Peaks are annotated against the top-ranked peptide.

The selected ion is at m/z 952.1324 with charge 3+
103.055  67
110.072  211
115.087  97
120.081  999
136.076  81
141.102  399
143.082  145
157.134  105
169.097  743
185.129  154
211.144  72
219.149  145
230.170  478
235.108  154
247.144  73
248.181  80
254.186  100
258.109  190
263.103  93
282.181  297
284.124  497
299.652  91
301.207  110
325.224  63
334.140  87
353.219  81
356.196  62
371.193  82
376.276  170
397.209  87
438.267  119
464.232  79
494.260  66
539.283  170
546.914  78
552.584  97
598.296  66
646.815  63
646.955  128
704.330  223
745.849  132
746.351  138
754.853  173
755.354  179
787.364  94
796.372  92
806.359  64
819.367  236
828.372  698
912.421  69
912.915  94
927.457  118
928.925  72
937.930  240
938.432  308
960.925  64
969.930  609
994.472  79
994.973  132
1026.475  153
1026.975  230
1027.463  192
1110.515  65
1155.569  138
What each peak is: 120.081 [Imm-F], 828.372 [b12++], 969.930 [b15++], 284.124 [int(PAD)], 230.170 [cleaved tag], 282.181 [int(LPA)], 819.367 [b12-H2O++], 1026.975 [b16++ iso1], 704.330 [b10++], 110.072 [Imm-H], 258.109 [int(AAD)], 755.354 [b11++ iso1], 754.853 [b11++], 539.283 [int(PAIAAD)], 1026.475 [b16++], 1155.569 [b8+], 746.351 [b11-H2O++ iso1], 745.849 [b11-H2O++], 438.267 [b2+], 927.457 [b6+], 301.207 [b1+], 912.915 [b14++ iso1], 299.652 [b3++], 334.140 [int(ADF)], 397.209 [int(PADL)], 371.193 [int(IAAD)], 353.219 [int(PAIA)], 464.232 [b6++], 247.144 [y2-H2O+], 912.421 [b14++], 598.296 [b3+], 494.260 [int(PADLP)], 1110.515 [b18++], 960.925 [b15-H2O++], 646.815 [b9++], 356.196 [b4++]
Suggested sequence: [TMT6plex]-AHC[Carbamidomethyl]LSEVEHDTM[Oxidation]PADLPAIAADFV
ID confidence: 90%
PTMs: a TMT 6/10/11-plex tag on the N-terminus, carbamidomethylation on C3 and oxidation on M12
Molecular formula: C121[13C]4H193N30[15N]O41S2
Backbone bonds with an ion: 14 of 23
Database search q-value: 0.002
Species: Mus musculus
Observed mass: 2853.375 Da
Peptide ends: one end was not made by the enzyme
Stretches of unproven order: S5-E6, V7-E8, P13-A14, P17-A18, I19-V24

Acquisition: Organism(s): Mus musculus. Conditions of this sample: strain: C57BL/6 background; material: tibialis anterior muscle; health: mixed: healthy and Duchenne muscular dystrophy models; multiplexed genotypes: wild type, mdx, mdx52 (3 mice each); fraction: IEF fraction 39. Protease for the digest: trypsin. MS/MS on Q Exactive, fragmentation by HCD.